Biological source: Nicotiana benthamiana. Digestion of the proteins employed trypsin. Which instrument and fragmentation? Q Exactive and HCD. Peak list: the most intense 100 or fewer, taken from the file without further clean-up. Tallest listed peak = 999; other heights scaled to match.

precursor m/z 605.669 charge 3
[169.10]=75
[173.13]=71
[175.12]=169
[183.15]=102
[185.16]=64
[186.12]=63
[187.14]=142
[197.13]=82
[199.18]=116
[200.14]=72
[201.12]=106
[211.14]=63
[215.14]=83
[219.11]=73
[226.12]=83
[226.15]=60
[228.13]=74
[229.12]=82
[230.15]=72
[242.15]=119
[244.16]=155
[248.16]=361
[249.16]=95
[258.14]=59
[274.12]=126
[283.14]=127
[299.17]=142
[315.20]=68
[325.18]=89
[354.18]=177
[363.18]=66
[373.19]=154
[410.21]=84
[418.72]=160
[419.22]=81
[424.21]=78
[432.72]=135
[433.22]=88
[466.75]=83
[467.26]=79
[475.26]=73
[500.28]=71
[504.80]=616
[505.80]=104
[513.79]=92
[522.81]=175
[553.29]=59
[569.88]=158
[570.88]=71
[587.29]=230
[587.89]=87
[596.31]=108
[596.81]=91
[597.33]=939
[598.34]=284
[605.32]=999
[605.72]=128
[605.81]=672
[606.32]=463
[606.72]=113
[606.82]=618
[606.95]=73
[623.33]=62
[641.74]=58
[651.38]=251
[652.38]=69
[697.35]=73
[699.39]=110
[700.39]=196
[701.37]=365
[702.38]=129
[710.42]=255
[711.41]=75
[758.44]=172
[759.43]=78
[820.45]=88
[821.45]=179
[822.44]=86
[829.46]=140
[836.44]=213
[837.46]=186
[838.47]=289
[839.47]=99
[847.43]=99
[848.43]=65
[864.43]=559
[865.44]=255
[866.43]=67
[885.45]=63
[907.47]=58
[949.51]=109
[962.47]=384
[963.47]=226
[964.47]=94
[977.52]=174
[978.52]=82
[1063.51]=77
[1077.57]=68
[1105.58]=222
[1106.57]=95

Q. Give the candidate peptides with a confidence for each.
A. YRLGPNYLQLPANAPK
Confidence in the match: 0.99

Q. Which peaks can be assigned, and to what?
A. y2 (244.16), y3 (315.20), y5 (500.28), y6 (597.33), y6(2+) (299.17), y7 (710.42), y8 (838.47), b6 (701.37), b7 (864.43), b7(2+) (432.72), b8 (977.52), b9 (1105.58), b9(2+) (553.29), y2-H2O (226.15), y8-NH3 (821.45), b7-NH3(2+) (424.21), a7 (836.44), internal-PAN (283.14), internal-PANA (354.18), b7(2+) iso1 (433.22), y6 iso1 (598.34), b6 iso1 (702.38), y7 iso1 (711.41), y8 iso1 (839.47), b7 iso1 (865.44), b8 iso1 (978.52)

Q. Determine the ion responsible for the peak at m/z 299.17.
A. The peak at m/z 299.17 is y6(2+): the last 6 residues (PANAPK), charge 2+.

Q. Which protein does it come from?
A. Catalase (LOC104241039, A0A1U7Y628, Nicotiana sylvestris), residues 354 to 369 (not unique: other genes encoding it, 3).

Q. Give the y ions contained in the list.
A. y2, y3, y5, y6, y7 and y8.